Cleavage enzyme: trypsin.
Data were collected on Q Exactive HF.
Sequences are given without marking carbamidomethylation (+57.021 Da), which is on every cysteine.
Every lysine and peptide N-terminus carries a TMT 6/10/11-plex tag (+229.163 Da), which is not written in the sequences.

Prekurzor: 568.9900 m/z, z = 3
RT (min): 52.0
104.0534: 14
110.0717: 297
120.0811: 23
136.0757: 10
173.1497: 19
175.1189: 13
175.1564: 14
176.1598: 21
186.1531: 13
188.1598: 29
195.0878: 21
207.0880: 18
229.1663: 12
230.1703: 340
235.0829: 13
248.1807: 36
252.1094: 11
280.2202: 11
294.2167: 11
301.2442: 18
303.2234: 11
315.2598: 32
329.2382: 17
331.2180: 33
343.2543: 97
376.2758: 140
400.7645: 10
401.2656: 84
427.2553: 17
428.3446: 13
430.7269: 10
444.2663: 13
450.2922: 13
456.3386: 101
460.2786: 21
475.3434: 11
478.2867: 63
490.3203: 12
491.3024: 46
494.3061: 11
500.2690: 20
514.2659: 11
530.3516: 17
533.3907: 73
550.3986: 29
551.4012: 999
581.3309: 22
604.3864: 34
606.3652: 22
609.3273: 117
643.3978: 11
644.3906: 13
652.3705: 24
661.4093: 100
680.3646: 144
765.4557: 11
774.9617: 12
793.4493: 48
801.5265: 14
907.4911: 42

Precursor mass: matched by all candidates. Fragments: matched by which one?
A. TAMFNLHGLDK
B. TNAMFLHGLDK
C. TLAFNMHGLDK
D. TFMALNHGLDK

D, that is, TFMALNHGLDK. Matched fragment ions of the b and y series: 7 for A, 6 for B, 6 for C and 10 for D.

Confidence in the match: near certain
Ions assigned: {"tag ion": 230.1703, "imm(H)": 110.0717, "b4+": 680.3646, "y1+": 376.2758, "b3+": 609.3273, "y4+": 661.4093, "b2+": 478.2867, "b5+": 793.4493, "y2+": 491.3024, "b6+": 907.4911, "y3+": 604.3864, "b1+": 331.2180, "a4+": 652.3705, "imm(F)": 120.0811, "a3+": 581.3309, "b2-H2O+": 460.2786, "imm(M)": 104.0534, "a2+": 450.2922, "a1+": 303.2234, "b7-NH3++": 514.2659, "y4-H2O+": 643.3978, "a5+": 765.4557}